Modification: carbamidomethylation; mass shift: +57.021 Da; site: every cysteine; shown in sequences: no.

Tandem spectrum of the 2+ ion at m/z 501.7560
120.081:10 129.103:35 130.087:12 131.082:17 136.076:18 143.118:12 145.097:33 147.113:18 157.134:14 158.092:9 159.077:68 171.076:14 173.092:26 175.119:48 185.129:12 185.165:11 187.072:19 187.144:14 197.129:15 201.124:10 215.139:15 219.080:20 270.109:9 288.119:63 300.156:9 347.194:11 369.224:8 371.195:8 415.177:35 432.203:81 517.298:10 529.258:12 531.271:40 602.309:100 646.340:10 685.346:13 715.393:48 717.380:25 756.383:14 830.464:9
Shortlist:
- TGEIAVPCR 0.99
Mods: only the fixed ones
Molecular formula: C41H71N13O14S
Theoretical neutral mass: 1001.4964 Da
Explained intensity: 62%
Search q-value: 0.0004
Ions assigned:
120.081 10 none
129.103 35 none
130.087 12 none
131.082 17 a2
136.076 18 none
143.118 12 none
145.097 33 none
147.113 18 none
157.134 14 int. IA-CO
158.092 9 y1-NH3
159.077 68 b2
171.076 14 none
173.092 26 none
175.119 48 y1
185.129 12 int. IA
185.165 11 none
187.072 19 int. GE
187.144 14 none
197.129 15 int. VP
201.124 10 none
215.139 15 none
219.080 20 none
270.109 9 b3-H2O
288.119 63 b3
300.156 9 int. GEI
347.194 11 none
369.224 8 none
371.195 8 int. GEIA
415.177 35 y3-NH3
432.203 81 y3
517.298 10 none
529.258 12 none
531.271 40 y4
602.309 100 y5
646.340 10 none
685.346 13 none
715.393 48 y6
717.380 25 none
756.383 14 none
830.464 9 none

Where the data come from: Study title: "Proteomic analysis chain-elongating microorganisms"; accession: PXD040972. The sample: organism: Clostridium kluyveri-dominated enrichment culture; material: cell pellet; medium: mineral medium. Proteins were subjected to digestion with trypsin. Spectra were acquired by HCD fragmentation; the instrument was Q Exactive.